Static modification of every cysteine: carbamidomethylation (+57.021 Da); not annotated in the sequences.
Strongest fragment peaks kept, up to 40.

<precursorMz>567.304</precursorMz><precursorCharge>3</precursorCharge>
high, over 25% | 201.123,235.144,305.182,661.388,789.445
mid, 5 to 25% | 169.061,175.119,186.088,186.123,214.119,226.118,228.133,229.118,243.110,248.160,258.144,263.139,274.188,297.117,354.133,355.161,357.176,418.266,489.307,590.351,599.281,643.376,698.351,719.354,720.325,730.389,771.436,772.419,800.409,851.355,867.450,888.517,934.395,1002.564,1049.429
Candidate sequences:
1. DLQGQGVNVQATAIGTK (0.99)
Modified residues: none | Formula: C71H122N22O26 | Monoisotopic mass: 1698.8901 Da | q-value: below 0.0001 | From protein: ATP synthase gamma chain (atpG, Q1LHK9) | Position in protein: 105-121
Interpreted peaks:
  248.160 y2
  305.182 y3
  418.266 y4
  489.307 y5
  590.351 y6
  661.388 y7
  789.445 y8
  888.517 y9
  1002.564 y10
  229.118 b2
  357.176 b3
  599.281 b6
  698.351 b7
  643.376 y7-18
  771.436 y8-18
  772.419 y8-17
  201.123 a2
  186.088 internal-QG
  186.123 internal-VN-28
  214.119 internal-VN
  228.133 internal-VQ
  243.110 internal-GQG

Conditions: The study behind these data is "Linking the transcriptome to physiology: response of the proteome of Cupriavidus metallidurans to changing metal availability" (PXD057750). The sample was prepared from Cupriavidus metallidurans CH34. Conditions of this sample: medium: Tris-buffered mineral salt medium with sodium gluconate. Proteins were subjected to digestion with trypsin. Tandem mass spectra were obtained on Orbitrap Exploris 480 by means of HCD fragmentation.